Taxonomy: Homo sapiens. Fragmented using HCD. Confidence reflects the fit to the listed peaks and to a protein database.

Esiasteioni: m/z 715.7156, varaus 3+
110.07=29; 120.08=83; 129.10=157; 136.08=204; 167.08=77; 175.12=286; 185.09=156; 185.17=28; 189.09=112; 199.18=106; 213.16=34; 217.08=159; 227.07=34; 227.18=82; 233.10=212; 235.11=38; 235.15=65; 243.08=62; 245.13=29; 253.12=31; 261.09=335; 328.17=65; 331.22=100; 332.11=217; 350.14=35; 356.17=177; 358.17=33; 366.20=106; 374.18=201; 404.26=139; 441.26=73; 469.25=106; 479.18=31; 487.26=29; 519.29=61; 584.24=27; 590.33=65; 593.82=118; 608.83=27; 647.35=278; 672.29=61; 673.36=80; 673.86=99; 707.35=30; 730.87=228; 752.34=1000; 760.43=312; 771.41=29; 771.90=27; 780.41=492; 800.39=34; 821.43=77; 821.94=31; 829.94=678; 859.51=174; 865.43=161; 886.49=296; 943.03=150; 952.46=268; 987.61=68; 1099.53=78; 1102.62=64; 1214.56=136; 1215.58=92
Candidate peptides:
* EMLIVVDENDKVIGADTKR	99%
Modified residues: none
Chemical formula: C91H157N25O32S
Monoisotopic mass: 2144.1147 Da
Mass error: +4.8 ppm
Species: Homo sapiens
Labelled peaks: 175.12 y1, 185.17 IV-CO internal, 189.09 DT-CO internal, 199.18 LI-CO internal, 213.16 IV internal, 217.08 DT internal, 227.18 LI internal, 233.10 a2, 243.08 b2-H2O, 245.13 ML internal, 261.09 b2, 356.17 b3-H2O, 374.18 b3, 404.26 y3, 469.25 b4-H2O, 487.26 b4, 519.29 y4, 590.33 y5, 647.35 y6, 673.36 y12(2+), 673.86 y12(2+)+i, 730.87 y13(2+), 760.43 y7, 771.41 y14-H2O(2+), 771.90 y14-NH3(2+), 780.41 y14(2+), 821.43 y15-NH3(2+), 829.94 y15(2+), 859.51 y8, 886.49 y16(2+), 943.03 y17(2+), 987.61 y9, 1102.62 y10